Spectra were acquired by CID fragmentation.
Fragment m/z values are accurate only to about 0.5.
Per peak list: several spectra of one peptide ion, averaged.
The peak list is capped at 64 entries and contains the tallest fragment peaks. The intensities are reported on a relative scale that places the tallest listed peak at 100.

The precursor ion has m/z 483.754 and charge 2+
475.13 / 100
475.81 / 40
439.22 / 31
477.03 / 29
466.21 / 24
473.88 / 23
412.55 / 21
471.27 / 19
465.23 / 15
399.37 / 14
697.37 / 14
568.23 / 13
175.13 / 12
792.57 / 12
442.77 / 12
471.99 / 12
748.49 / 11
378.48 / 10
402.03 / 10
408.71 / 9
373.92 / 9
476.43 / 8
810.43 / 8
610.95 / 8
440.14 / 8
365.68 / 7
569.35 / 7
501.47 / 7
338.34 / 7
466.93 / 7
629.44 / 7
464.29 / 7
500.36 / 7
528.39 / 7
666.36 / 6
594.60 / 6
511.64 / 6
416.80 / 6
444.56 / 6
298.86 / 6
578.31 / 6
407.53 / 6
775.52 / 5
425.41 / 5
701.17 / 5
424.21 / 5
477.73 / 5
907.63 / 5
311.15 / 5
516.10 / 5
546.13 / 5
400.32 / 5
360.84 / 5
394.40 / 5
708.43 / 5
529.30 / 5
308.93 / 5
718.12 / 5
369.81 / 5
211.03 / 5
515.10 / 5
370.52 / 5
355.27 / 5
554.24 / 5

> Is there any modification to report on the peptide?
No modification to report.

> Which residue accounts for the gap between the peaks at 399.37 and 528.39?
The difference is 129.02, which corresponds to glutamate (E), residue mass 129.04.

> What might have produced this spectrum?
RIEETYR
ID confidence: confident

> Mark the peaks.
175.13 is y1 | 338.34 is y2 | 399.37 is b3 | 400.32 is b3 13C | 439.22 is y3 | 440.14 is y3 13C | 475.13 is precursor-H2O^2+ | 528.39 is b4 | 568.23 is y4 | 629.44 is b5 | 697.37 is y5 | 810.43 is y6

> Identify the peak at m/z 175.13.
m/z 175.13, ion y1, the last residue (R), charge 1+.